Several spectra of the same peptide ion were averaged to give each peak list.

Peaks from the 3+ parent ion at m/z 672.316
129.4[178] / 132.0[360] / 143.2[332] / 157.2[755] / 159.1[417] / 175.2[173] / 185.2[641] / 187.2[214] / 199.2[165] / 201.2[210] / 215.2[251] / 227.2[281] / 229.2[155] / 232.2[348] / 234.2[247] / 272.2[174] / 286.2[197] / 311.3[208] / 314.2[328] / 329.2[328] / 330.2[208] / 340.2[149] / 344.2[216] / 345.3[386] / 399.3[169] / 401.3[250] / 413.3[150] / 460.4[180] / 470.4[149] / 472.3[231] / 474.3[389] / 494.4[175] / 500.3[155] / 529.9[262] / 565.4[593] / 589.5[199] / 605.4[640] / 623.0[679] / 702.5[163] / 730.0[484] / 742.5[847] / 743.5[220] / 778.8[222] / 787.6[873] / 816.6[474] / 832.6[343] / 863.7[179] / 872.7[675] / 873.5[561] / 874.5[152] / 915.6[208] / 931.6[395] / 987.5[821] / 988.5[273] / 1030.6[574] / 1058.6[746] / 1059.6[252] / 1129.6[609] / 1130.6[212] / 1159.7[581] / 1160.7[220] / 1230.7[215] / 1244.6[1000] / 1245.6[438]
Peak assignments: y1-H2O 157.2 | b2 159.1 | y1 175.2 | y2-NH3 215.2 | y2 232.2 | b3 272.2 | b4-H2O 311.3 | b4 329.2 | y3 345.3 | b10-H2O²⁺ 470.4 | y4 474.3 | y8²⁺ 494.4 | y9²⁺ 529.9 | y10²⁺ 565.4 | y5 605.4 | y11²⁺ 623.0 | y13²⁺ 730.0 | y6 742.5 | y6+i 743.5 | y14²⁺ 787.6 | y16-H2O²⁺ 863.7 | y16²⁺ 872.7 | y7 873.5 | y7+i 874.5 | y8 987.5 | y8+i 988.5 | y9 1058.6 | y9+i 1059.6 | y10 1129.6 | y10+i 1130.6 | y11 1244.6 | y11+i 1245.6
Hits: {"SALGLDDVDAANMHMEIGR": "secure"}
Mods: none | Formula: C82H135N25O30S2 | Matched intensity: 62% | Backbone bonds with an ion: 16 of 18 | Stretches of unproven order: S1-A2, D7-V8

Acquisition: The sample material stems from Zea mays. The technique used to fragment the peptides was HCD. Fragment m/z values are accurate only to about 0.5.